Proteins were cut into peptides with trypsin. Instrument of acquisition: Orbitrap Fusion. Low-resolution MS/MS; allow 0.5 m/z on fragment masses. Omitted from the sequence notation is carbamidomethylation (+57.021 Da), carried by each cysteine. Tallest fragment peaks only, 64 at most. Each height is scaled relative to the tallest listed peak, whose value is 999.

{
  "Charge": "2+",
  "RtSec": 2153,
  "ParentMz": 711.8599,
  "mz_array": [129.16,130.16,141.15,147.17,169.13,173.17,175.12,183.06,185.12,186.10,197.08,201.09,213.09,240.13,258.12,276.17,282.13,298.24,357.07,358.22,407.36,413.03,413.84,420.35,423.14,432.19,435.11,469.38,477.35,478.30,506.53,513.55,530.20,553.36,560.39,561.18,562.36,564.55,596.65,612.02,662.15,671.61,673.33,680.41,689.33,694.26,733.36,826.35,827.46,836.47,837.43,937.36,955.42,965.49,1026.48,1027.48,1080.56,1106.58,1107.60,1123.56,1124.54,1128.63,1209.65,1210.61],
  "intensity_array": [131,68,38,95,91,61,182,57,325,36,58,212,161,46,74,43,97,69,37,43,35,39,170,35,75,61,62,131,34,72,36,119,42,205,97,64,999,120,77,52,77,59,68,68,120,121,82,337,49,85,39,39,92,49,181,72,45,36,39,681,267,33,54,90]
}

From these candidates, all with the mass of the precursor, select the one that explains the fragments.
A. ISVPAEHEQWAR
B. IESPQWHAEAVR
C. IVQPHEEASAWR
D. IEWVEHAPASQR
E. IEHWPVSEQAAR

A
Matched b and y ions: 14 for A, 2 for B, 4 for C, 2 for D and 3 for E.

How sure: confident, 99%
Labelled peaks: y_1 at 175.12 | y_3 at 432.19 | y_4 at 560.39 | y_5 at 689.33 | y_6 at 826.35 | y_6++ at 413.84 | y_7 at 955.42 | y_7++ at 478.30 | y_8 at 1026.48 | y_9 at 1123.56 | y_9++ at 562.36 | b_2 at 201.09 | y_7-H2O at 937.36 | y_7-H2O++ at 469.38 | y_9-NH3 at 1106.58 | y_9-H2O++ at 553.36 | b_2-H2O at 183.06 | b_3-H2O at 282.13 | a_2 at 173.17 | y_6 M+1 at 827.46 | y_8 M+1 at 1027.48 | y_9 M+1 at 1124.54